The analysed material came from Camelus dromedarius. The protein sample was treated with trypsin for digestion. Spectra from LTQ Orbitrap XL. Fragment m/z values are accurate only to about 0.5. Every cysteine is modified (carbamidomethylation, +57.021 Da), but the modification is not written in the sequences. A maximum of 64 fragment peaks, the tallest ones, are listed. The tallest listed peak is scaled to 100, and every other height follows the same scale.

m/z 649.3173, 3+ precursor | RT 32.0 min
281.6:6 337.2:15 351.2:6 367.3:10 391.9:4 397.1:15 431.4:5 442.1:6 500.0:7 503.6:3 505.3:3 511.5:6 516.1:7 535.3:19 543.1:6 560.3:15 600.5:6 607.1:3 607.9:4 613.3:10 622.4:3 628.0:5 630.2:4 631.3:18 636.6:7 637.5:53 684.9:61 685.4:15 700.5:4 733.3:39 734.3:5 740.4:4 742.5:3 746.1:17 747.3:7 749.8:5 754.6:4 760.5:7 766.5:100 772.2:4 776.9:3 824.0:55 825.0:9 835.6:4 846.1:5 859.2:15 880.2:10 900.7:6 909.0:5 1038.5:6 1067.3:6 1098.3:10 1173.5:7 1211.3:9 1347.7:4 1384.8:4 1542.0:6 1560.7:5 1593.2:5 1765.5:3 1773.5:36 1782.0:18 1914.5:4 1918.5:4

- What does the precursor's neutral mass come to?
  The expression (m/z − 1.00728) × 3 evaluates to 1944.930 Da.

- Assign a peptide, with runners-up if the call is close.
  EGIDYWLAHKPLCSEK (secure, 99%)

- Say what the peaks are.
  - 367.3: y6(2+)
- 397.1: b4-H2O
- 431.4: y7(2+)
- 500.0: y8(2+)
- 511.5: y12(3+)
- 535.3: y9(2+)
- 560.3: b5-H2O
- 684.9: y11(2+)
- 733.3: y6
- 734.3: y6 isotope
- 766.5: y12(2+)
- 824.0: y13(2+)
- 880.2: y14(2+)
- 909.0: y15(2+)
- 1782.0: b15-H2O

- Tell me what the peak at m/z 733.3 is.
  The signal at m/z 733.3 is annotated y6: the last 6 residues (PLCSEK), charge 1+.

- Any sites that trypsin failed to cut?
  No, none.

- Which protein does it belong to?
  Alpha-lactalbumin (LALBA, P00710), residues 99 to 114 (shared; other genes: 2).